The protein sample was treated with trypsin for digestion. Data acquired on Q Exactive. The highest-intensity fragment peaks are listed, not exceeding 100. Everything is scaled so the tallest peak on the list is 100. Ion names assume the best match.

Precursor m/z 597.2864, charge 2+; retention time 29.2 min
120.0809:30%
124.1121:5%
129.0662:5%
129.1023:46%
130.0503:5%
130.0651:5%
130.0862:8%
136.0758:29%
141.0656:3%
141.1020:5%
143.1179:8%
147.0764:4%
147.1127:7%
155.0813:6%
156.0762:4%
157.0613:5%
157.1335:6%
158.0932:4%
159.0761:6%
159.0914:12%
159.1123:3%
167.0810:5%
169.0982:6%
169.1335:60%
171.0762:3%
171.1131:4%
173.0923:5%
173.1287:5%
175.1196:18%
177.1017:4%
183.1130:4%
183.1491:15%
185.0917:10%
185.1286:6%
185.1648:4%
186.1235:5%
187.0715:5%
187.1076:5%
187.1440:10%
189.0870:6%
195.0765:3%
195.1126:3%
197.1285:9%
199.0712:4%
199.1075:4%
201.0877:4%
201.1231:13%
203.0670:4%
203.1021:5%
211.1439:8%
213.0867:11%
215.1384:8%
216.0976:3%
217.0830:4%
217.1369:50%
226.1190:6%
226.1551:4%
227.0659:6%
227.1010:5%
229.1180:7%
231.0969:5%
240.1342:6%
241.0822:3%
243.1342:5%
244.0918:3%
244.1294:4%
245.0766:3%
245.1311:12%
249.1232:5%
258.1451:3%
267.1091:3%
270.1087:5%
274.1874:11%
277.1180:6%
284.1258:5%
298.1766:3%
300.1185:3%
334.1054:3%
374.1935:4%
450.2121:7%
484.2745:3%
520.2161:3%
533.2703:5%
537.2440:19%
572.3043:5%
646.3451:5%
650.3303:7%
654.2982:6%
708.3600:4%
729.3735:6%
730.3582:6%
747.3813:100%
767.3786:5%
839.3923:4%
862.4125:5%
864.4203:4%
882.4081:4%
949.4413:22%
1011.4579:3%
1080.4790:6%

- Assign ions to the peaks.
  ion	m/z
y1 +R	175.1196
y4 +GMS	450.2121
y5 +S	537.2440
y6 +I	650.3303
y7 +P	747.3813
y7++	374.1935
y8 +D	862.4125
y9 +S	949.4413
y10 +M	1080.4790
b2 +IM	245.1311
y1-NH3	158.0932
y5-NH3	520.2161
y7-H2O	729.3735
y7-NH3	730.3582
a2	217.1369
int. ISG-H2O	240.1342
int. ISG	258.1451
int. PIS	298.1766
int. SDP	300.1185
int. MSD	334.1054

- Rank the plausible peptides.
  IMSDPISGMSR, 99%

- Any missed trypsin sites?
  Zero missed sites.

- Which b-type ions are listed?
  b2.

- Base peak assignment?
  For m/z 747.3813, the assignment is y7: the last 7 residues (PISGMSR), charge 1+.